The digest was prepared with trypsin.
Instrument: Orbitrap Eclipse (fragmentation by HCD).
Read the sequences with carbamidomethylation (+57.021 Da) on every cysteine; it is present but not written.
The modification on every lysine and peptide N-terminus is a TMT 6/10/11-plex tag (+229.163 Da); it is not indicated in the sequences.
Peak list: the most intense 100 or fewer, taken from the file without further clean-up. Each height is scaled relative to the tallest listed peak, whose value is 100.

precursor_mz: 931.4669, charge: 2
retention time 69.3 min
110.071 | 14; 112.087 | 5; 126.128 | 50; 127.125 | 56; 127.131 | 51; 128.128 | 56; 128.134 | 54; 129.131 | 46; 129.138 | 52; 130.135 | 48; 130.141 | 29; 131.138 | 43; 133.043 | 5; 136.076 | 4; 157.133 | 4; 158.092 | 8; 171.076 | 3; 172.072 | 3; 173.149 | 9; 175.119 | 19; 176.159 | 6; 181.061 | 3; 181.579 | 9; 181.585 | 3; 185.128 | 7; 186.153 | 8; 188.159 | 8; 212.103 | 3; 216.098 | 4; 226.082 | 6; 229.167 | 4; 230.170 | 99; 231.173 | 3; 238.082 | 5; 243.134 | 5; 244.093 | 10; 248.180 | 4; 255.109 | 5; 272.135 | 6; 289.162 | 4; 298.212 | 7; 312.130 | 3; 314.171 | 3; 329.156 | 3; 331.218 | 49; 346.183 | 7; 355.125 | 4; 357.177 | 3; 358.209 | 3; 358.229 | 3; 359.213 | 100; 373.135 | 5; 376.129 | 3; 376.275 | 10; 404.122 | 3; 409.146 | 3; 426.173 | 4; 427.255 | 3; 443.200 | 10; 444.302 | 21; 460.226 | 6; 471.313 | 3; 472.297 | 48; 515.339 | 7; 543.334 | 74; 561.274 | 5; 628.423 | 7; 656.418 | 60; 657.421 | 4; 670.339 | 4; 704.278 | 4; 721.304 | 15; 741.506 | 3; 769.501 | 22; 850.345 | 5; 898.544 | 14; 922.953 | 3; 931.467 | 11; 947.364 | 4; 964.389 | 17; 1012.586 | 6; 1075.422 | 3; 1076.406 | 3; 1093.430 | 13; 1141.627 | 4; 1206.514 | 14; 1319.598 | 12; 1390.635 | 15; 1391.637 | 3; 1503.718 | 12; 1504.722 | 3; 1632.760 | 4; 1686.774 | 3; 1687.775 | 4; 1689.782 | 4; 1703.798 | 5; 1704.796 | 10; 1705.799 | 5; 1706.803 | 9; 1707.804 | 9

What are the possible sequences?
1. EIALIENECTNGNR [near certain]

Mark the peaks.
175.119 [y1], 289.162 [y2], 346.183 [y3], 460.226 [y4], 561.274 [y5], 721.304 [y6], 850.345 [y7], 964.389 [y8], 1093.430 [y9], 1206.514 [y10], 1319.598 [y11], 1390.635 [y12], 1503.718 [y13], 359.213 [b1], 472.297 [b2], 543.334 [b3], 656.418 [b4], 769.501 [b5], 898.544 [b6], 1012.586 [b7], 1141.627 [b8], 158.092 [y1-NH3], 272.135 [y2-NH3], 329.156 [y3-NH3], 443.200 [y4-NH3], 704.278 [y6-NH3], 947.364 [y8-NH3], 1075.422 [y9-H2O], 1076.406 [y9-NH3], 331.218 [a1], 444.302 [a2], 515.339 [a3], 628.423 [a4], 741.506 [a5], 922.953 [parent-NH3++], 931.467 [parent++], 157.133 [int. IA-CO], 172.072 [int. NG], 185.128 [int. IA], 216.098 [int. TN], 226.082 [int. EN-H2O], 243.134 [int. IE], 244.093 [int. EN], 298.212 [int. IAL], 355.125 [int. ENE-H2O], 357.177 [int. IEN], 373.135 [int. ENE], 376.129 [int. CTN], 404.122 [int. NEC], 427.255 [int. ALIE], 112.087 [immonium R-NH3], 133.043 [immonium C(cam)], 230.170 [intact tag], 126.128 [reporter ion], 127.125 [reporter ion], 127.131 [reporter ion], 128.128 [reporter ion], 128.134 [reporter ion], 129.131 [reporter ion], 129.138 [reporter ion], 130.135 [reporter ion], 130.141 [reporter ion], 131.138 [reporter ion], 231.173 [intact tag isotope], 657.421 [b4 isotope], 1391.637 [y12 isotope], 1504.722 [y13 isotope]

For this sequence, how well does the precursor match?
The theoretical value, m/z 931.4674, yields a relative error of -0.5 ppm.